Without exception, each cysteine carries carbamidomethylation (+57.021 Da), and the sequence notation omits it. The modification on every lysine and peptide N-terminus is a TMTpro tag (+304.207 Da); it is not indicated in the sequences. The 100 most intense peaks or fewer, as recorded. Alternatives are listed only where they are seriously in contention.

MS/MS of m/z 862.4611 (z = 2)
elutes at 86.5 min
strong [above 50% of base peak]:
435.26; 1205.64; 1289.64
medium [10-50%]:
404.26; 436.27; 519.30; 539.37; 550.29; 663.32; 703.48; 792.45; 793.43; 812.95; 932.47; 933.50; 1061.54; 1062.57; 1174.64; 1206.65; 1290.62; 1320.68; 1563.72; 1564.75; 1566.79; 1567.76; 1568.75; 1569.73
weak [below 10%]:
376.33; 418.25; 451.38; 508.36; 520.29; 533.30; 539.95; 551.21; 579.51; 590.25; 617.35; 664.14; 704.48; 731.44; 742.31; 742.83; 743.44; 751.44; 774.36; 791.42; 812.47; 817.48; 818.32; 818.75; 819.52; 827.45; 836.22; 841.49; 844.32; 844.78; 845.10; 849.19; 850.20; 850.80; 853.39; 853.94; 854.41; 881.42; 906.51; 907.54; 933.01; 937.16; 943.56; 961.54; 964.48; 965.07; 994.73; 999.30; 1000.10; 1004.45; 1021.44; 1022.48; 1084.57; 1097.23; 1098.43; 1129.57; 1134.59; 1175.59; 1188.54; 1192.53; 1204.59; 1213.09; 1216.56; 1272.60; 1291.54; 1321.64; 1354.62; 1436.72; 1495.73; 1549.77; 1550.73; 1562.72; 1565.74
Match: VDALNDEIN(deam)FLR (prob. 0.99)
Mods: deamidation on N9
Calculated mass: 1722.9113 Da
Share of listed intensity explained: 68%
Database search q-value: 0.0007
Taxon: Homo sapiens
Peaks accounted for:
1289.64 b9
435.26 y3
1205.64 y10
792.45 y6
519.30 b2
932.47 b6
1290.62 b9 M+1
1206.65 y10 M+1
1320.68 y11
1061.54 b7
1174.64 b8
703.48 b4
663.32 y5
550.29 y4
436.27 y3 M+1
404.26 b1
793.43 y6 M+1
1062.57 b7 M+1
1321.64 y11 M+1
1021.44 y8
1134.59 y9
817.48 b5
1175.59 b8 M+1
520.29 b2 M+1
376.33 a1
590.25 b3
551.21 y4 M+1
1272.60 b9-17
774.36 y6-18
818.32 b5 M+1
907.54 y7
533.30 y4-17
1436.72 b10
1550.73 b11 M+1
418.25 y3-17
1549.77 b11
1004.45 y8-17
1022.48 y8 M+1
1188.54 y10-17
664.14 y5 M+1
704.48 b4 M+1

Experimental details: Organism: Homo sapiens. Conditions of this sample: material: cultured cells; mixed conditions: mesothelioma patient-derived cell lines 7T, 8T, 13T and healthy primary control cells. Cleaved with trypsin. Instrument: Orbitrap Fusion Lumos; fragmentation: CID. Fragment masses are of low resolution, good to about 0.5 m/z.